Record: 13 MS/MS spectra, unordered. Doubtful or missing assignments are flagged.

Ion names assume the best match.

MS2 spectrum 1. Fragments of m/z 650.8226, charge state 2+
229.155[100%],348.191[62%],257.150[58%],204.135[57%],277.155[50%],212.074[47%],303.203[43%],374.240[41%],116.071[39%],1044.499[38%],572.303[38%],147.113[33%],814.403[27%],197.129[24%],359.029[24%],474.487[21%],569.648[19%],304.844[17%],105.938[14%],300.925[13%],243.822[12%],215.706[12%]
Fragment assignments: no assignments
Proposed sequence: no peptide assigned

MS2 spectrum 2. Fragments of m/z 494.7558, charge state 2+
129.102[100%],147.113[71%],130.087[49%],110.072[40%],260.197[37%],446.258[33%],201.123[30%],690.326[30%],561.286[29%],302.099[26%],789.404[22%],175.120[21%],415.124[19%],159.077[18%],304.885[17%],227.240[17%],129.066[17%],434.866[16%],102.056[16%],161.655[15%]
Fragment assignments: no assignments
Proposed sequence: unidentified

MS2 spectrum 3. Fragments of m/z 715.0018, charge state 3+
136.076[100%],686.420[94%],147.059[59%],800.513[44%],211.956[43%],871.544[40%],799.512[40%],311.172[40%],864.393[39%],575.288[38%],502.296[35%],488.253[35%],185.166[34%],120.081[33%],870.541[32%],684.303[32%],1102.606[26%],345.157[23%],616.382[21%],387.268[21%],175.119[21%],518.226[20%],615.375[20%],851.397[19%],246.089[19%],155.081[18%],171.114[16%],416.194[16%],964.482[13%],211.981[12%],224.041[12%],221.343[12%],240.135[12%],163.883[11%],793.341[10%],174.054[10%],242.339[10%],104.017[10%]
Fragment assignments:
136.08,immonium Y
175.12,y1
575.29,y9^2
Proposed sequence: NEGVTQTTYEQPEQYLSR
Probability: 45%
Not ruled out: something else, probability 55%

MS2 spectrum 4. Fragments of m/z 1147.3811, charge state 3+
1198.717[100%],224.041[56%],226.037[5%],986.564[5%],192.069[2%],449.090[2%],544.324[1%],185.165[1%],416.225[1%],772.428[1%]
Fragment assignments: no assignments
Proposed sequence: unassigned

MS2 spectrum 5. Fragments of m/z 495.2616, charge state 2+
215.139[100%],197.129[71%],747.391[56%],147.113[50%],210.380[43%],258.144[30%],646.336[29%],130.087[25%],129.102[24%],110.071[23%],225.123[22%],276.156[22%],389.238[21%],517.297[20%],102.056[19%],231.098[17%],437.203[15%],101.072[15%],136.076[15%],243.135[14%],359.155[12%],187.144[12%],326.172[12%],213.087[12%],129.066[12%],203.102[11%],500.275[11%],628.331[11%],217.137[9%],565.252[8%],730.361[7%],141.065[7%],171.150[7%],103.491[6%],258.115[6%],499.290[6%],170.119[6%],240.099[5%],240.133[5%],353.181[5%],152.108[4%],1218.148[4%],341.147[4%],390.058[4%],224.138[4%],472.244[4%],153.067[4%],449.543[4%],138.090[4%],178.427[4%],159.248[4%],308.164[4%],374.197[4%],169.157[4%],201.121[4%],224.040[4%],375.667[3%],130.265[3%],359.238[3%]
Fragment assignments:
101.07,immonium Q
102.06,a1
129.10,y1-H2O
130.09,y1-NH3
147.11,y1
203.10,int TE-CO
213.09,int TE-H2O
215.14,a2
225.12,b2-H2O
231.10,int TE
243.14,b2
258.14,y2-H2O
276.16,y2
326.17,b3-H2O
341.15,int TEQ-H2O
359.16,int TEQ
374.20,y6^2
389.24,y3
499.29,y4-H2O
500.28,y4-NH3
517.30,y4
628.33,y5-H2O
646.34,y5
730.36,y6-NH3
747.39,y6
Proposed sequence: ELTEQIEK
Probability: 98%
Not ruled out: none found

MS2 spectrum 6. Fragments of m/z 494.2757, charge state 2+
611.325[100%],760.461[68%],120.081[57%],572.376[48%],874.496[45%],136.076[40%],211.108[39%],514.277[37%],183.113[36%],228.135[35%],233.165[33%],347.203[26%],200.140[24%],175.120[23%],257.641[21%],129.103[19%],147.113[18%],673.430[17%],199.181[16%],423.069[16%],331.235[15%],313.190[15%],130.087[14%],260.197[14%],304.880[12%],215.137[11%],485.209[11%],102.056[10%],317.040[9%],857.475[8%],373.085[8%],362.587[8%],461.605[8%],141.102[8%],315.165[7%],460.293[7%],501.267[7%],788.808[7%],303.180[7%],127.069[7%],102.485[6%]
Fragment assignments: no assignments
Proposed sequence: none found

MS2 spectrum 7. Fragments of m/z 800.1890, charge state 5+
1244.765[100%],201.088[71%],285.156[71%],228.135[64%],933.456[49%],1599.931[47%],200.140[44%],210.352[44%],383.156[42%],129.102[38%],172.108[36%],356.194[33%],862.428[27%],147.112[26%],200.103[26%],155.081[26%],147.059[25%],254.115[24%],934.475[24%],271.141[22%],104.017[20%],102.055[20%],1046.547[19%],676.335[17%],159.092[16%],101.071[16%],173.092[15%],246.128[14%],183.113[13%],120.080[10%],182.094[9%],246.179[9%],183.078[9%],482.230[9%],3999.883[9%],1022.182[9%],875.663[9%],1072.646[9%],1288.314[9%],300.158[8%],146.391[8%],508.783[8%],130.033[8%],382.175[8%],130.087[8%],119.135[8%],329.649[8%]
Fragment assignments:
101.07,a1
102.06,immonium E
129.10,y1-H2O
130.09,y1-NH3
147.11,y1
159.09,immonium W
172.11,a2
182.09,b2-H2O
183.08,b2-NH3
200.10,b2
246.18,y2
254.12,b3-NH3
271.14,b3
382.18,b4-H2O
383.16,b4-NH3
482.23,b5-NH3
676.34,y5
862.43,y7
933.46,y8
1046.55,y9
Proposed sequence: QAAEVC[+71.0371]GGGGGGRPDMAQAGGKQPEKLEEALASVEDWVK
Probability: 60%
Not ruled out: something else, probability 40%

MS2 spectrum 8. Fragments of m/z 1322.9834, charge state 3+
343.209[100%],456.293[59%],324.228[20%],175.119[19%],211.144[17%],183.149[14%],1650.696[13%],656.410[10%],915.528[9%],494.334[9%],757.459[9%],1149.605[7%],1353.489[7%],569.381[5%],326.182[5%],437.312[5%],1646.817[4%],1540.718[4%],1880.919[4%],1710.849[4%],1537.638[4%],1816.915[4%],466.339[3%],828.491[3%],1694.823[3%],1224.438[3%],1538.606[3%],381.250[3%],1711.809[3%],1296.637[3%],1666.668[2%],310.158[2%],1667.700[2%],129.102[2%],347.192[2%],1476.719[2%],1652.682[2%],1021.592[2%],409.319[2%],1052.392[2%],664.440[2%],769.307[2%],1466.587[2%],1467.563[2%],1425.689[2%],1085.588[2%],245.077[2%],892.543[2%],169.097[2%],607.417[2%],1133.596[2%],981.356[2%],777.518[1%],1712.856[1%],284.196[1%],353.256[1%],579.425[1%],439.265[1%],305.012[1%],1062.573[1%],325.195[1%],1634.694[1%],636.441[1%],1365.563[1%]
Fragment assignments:
169.10,int PA
175.12,y1
183.15,int IP-CO
211.14,int IP
245.08,int DE
284.20,int LLG
324.23,int IPI
326.18,y3-NH3
343.21,y3
437.31,int IPIL
439.27,y4-NH3
456.29,y4
494.33,int PILLG
569.38,y5
607.42,int PILLGL
656.41,y6
757.46,y7
828.49,y8
915.53,y9
981.36,b8
1052.39,b9
1062.57,y10
1149.61,y11
1224.44,b11
1296.64,y12
1353.49,b12
1425.69,y13
1466.59,b13
1537.64,b14
1540.72,y14
1650.70,b15
1710.85,y16
1880.92,y18
Proposed sequence: WVGM[+15.9949]C[+71.0371]GEMAGDEIAIPILLGLGLDEFSM[+15.9949]SATSILPAR
Probability: 45%
Not ruled out: WVGMC[+71.0371]GEM[+15.9949]AGDEIAIPILLGLGLDEFSM[+15.9949]SATSILPAR, probability 40%
The fragments leave the site open.

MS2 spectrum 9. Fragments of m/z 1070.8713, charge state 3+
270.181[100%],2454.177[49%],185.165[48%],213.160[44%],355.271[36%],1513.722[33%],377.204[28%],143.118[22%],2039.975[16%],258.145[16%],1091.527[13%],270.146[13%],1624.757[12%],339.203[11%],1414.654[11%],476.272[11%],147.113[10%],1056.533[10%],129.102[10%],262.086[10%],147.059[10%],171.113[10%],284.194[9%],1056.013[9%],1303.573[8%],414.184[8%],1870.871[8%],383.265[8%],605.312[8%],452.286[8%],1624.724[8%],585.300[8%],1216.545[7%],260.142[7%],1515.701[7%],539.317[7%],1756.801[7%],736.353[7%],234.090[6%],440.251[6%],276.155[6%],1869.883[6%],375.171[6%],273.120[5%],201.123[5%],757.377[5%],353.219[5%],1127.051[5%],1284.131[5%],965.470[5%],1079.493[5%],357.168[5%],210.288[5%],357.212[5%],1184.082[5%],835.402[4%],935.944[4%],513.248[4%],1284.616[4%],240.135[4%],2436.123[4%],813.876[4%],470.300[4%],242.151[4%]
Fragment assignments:
129.10,y1-H2O
143.12,int LG-CO
147.11,y1
171.11,int LG
185.17,a2
201.12,int IS
213.16,b2
234.09,int SC[+71.0371]-CO
242.15,int AGI
258.15,y2-H2O
262.09,int SC[+71.0371]
270.18,b3
273.12,int SNA
276.16,y2
284.19,int LGI
339.20,int QPL
355.27,a4
375.17,int ISC[+71.0371]
377.20,y3
383.27,b4
452.29,b5-H2O
470.30,b5
476.27,y4
605.31,y5
736.35,y6
1056.01,y19^2
1079.49,y9
1091.53,y20^2
1127.05,y21^2
1184.08,y22^2
1216.55,y10
1284.13,y24^2
1303.57,y11
1414.65,y26^2
1513.72,y13
1624.76,y14-NH3
1756.80,y15
1869.88,y16
1870.87,y16+i
2039.98,y18
2436.12,y23-H2O
2454.18,y23
Proposed sequence: VLGISC[+71.0371]ISNAAAGILDQPLSHDEVMEVTEK
Probability: 90%
Not ruled out: none found

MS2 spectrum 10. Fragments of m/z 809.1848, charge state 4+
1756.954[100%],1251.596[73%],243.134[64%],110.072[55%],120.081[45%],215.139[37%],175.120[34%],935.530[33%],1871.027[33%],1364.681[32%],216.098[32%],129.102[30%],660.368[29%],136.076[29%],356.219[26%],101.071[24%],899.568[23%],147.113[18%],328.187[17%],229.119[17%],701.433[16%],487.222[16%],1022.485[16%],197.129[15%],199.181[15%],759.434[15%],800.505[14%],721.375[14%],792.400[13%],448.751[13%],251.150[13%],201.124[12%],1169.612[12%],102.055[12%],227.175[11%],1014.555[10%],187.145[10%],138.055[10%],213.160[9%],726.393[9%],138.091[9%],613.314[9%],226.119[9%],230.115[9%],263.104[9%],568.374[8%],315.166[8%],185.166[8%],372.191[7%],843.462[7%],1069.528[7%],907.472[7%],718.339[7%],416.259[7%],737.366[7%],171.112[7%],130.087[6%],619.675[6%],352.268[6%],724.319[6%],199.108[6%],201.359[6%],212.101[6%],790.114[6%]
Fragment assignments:
101.07,immonium Q
102.06,immonium E
110.07,immonium H
120.08,immonium F
171.11,int GL
175.12,y1
197.13,a2
199.18,int II-CO
201.12,int SI
212.10,int TQ-H2O
226.12,int PQ
227.18,int II
229.12,int DI
230.12,int TQ
251.15,int IH
263.10,int FD
372.19,b3
448.75,y8^2
487.22,b4
660.37,y6
737.37,b6
759.43,y7
843.46,y15^2
907.47,b8
935.53,y17^2
1022.49,b9
1169.61,b21^2
1251.60,b11
1364.68,b12
1756.95,y16
Proposed sequence: (pyro)-QIFDIHGLDTQIIAASIRHPQHVTEAALR
Probability: 90%
Not ruled out: none found

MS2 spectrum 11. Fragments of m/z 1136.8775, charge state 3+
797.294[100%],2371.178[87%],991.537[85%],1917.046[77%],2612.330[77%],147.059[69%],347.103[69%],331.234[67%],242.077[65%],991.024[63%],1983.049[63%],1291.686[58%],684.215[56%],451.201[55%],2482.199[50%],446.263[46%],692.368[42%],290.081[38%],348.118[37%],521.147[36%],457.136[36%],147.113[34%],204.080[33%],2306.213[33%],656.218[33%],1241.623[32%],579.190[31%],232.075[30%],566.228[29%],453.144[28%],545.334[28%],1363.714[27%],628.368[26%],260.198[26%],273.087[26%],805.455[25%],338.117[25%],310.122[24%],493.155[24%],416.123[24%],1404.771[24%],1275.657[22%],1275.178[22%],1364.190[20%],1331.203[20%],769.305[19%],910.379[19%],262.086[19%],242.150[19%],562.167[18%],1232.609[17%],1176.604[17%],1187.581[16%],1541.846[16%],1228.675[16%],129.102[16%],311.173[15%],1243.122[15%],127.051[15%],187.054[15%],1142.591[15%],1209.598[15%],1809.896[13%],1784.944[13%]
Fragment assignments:
129.10,y1-H2O
147.11,y1
204.08,a2
232.08,b2
242.15,int IQ
260.20,y2
262.09,int C[+71.0371]D-CO
290.08,int C[+71.0371]D
310.12,int C[+71.0371]Y-CO
311.17,int PVN
331.23,y3
338.12,int C[+71.0371]Y
347.10,b3
446.26,y4
451.20,int C[+71.0371]YI
453.14,int DC[+71.0371]Y
493.16,a4
521.15,b4
545.33,y5
566.23,int DC[+71.0371]YI
628.37,y6-CH4SO
656.22,a5
684.22,b5
692.37,y6
769.31,a6
797.29,b6
805.46,y7
910.38,b7
991.02,y17^2
1142.59,y20^2
1241.62,y22-NH3^2
1291.69,y11
1404.77,y12
1541.85,y13
1784.94,y15
1917.05,y17-CH4SO
2371.18,y21
2482.20,y22-NH3
2612.33,y23
Proposed sequence: GC[+71.0371]DC[+71.0371]YIIQSTSDPVNEHIMELLIM[+15.9949]VDALK
Probability: 90%
Not ruled out: none found

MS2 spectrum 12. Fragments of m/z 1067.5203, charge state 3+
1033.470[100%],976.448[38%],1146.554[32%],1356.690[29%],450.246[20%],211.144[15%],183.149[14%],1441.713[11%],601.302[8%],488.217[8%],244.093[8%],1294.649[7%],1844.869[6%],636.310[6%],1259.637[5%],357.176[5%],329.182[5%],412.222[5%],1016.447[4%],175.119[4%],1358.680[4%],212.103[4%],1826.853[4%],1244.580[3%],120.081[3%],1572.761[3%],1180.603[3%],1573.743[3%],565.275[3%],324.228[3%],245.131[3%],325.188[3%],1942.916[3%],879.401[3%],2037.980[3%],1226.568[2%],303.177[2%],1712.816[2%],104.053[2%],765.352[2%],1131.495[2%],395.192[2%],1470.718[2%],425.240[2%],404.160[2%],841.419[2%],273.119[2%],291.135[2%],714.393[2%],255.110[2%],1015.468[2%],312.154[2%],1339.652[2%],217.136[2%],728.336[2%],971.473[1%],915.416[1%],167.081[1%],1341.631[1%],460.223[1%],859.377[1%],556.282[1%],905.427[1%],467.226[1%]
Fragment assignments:
104.05,immonium M
120.08,immonium F
175.12,y1
183.15,int PL-CO
211.14,int PL
212.10,int NP
217.14,int LM-CO
244.09,b3
245.13,int LM
255.11,int GTN-H2O
273.12,int GTN
303.18,y3
324.23,int PLI
325.19,int NPL
329.18,a4
357.18,b4
404.16,int MGTN
450.25,y4
460.22,a5
467.23,int ITDH
488.22,b5
565.28,y5
601.30,b6
636.31,y6
714.39,b7
765.35,y7
879.40,y8
971.47,b18^2
976.45,y9
1015.47,y10-H2O
1016.45,y10-NH3
1033.47,y10
1146.55,y11
1180.60,b11
1259.64,y12
1294.65,b12
1356.69,y13
1441.71,b13
1572.76,b14
1712.82,b16-H2O
1826.85,b17-H2O
1844.87,b17
2037.98,b19-NH3
Proposed sequence: AGDLMIITDHINFMGTNPLIGPNEADFGAR
Probability: 99%
Not ruled out: none found

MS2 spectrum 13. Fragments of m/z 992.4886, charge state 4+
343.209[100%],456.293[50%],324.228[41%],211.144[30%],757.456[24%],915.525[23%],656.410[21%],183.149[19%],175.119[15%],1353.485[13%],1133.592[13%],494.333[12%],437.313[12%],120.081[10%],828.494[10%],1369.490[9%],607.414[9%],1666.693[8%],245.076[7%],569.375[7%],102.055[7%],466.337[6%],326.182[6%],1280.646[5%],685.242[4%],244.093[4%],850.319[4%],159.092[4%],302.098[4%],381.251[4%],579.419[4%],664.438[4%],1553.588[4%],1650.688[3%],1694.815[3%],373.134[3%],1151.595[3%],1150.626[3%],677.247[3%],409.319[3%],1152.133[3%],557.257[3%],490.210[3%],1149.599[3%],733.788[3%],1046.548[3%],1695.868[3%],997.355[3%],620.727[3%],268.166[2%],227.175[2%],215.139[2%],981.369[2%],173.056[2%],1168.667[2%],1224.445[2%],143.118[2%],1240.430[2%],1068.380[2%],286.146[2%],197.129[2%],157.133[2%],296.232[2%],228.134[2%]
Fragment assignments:
102.06,immonium E
120.08,immonium F
159.09,immonium W
173.06,int GD
175.12,y1
183.15,int IP-CO
211.14,int IP
227.18,int IL
228.13,int GLG
244.09,int AGD
245.08,int DE
302.10,int GDE
324.23,int IPI
326.18,y3-NH3
343.21,y3
373.13,int AGDE
437.31,int IPIL
456.29,y4
490.21,b4
494.33,int PILLG
569.38,y5
607.41,int PILLGL
656.41,y6
757.46,y7
828.49,y8
850.32,b7
915.53,y9
997.36,b8
1046.55,y10
1068.38,b9
1133.59,y11
1240.43,b11
1280.65,y12
1369.49,b12
1553.59,b14
1666.69,b15
1694.82,y16
Proposed sequence: WVGM[+15.9949]C[+71.0371]GEM[+15.9949]AGDEIAIPILLGLGLDEFSMSATSILPAR
Probability: 90%
Not ruled out: none found

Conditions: Sample origin: Bacillus subtilis subsp. subtilis str. 168. Protease for the digest: trypsin. Measurements were performed with Q Exactive as the instrument.